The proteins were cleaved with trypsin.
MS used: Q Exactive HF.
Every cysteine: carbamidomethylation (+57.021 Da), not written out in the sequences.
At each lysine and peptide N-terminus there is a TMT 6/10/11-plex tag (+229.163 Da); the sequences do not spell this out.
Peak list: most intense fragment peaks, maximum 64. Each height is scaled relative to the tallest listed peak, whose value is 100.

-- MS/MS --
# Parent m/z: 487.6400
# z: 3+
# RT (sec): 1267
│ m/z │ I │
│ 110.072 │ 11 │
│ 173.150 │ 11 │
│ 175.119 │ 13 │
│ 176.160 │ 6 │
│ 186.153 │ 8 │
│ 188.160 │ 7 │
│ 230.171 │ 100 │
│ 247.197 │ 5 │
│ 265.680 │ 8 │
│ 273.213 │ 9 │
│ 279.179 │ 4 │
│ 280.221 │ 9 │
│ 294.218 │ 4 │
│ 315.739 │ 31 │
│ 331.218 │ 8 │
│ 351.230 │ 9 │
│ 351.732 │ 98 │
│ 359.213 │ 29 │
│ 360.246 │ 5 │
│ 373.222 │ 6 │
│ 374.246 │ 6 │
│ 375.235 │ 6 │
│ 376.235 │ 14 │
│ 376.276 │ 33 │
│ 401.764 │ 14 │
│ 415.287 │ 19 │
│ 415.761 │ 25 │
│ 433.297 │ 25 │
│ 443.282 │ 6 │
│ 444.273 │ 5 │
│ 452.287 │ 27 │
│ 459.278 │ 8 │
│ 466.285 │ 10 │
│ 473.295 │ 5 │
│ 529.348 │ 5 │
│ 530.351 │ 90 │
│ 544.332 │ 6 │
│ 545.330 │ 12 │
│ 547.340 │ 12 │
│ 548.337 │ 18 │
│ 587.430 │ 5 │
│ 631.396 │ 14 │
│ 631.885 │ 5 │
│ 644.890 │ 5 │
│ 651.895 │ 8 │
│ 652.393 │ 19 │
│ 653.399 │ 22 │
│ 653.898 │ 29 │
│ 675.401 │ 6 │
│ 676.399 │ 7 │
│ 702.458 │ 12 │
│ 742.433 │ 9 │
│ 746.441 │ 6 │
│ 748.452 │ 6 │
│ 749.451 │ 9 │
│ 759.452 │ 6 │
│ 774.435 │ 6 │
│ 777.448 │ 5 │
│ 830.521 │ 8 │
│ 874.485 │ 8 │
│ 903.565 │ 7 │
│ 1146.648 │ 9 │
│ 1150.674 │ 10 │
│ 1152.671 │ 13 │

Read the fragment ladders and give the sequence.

The precursor sits at m/z 487.6400 with charge 3+, so the neutral mass is 1459.898 Da.

y series | from C-terminus | start H2O + H+ (19.018):
y1 376.276: +357.258 = K(+229.16)
y2 433.297: +57.021 = G
y3 530.351: +97.054 = P
y4 631.396: +101.045 = T
y5 759.452: +128.056 = Q
y6 874.485: +115.033 = D
Whole peptide (MH+) minus the last y ion: 586.42 = K(+229.16) with the terminal +229.16

From a start of one proton (1.007), the b ions read from the N-terminal end:
b1 587.430: +586.423 = K(+229.16) with the terminal +229.16
b2 702.458: +115.028 = D
b3 830.521: +128.063 = Q

The matching sequence is KDQTPGK, which has a calculated mass of 1459.897 Da.

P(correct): 0.99
Matched peaks: cleaved tag 230.171, b2 2+ 351.732, y3 530.351, y1 376.276, b3 2+ 415.761, y2 433.297, y2-H2O 415.287, y4 631.396, b2 702.458, b4 2+ 466.285, y5-NH3 742.433, b3 830.521, y3 2+ 265.680, y6 874.485, y5 759.452, b1 587.430, b1 2+ 294.218